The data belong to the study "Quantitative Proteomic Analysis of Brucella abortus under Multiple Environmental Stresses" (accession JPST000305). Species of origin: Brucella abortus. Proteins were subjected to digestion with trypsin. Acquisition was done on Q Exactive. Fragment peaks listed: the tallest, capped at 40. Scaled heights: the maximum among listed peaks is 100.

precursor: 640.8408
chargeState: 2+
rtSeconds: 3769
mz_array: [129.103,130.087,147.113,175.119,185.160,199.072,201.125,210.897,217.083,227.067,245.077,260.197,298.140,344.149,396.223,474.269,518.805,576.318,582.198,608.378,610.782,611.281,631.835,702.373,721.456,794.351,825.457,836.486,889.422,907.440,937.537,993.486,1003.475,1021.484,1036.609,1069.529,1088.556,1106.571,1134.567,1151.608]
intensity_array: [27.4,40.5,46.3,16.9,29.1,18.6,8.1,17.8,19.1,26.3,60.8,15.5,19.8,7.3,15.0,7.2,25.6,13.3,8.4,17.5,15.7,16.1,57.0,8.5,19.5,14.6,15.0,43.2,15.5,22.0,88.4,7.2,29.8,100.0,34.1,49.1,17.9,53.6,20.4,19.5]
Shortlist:
- EDVTDIVLNIK plus a sodium ion in place of a proton (+21.982 Da), site not determined (probable)
Taxon: Brucella abortus | Observed mass: 1279.667 Da
Identified fragments:
129.103  y1-18
130.087  y1-17
147.113  y1
201.125  internal-VT
217.083  a2
227.067  b2-18
245.077  b2
260.197  y2
344.149  b3
518.805  y9^2
576.318  y10^2
582.198  b5
631.835  precursor-18^2
794.351  b7
836.486  y7
889.422  b8-18
907.440  b8
937.537  y8
993.486  a9
1003.475  b9-18
1021.484  b9
1036.609  y9
1106.571  a10
1134.567  b10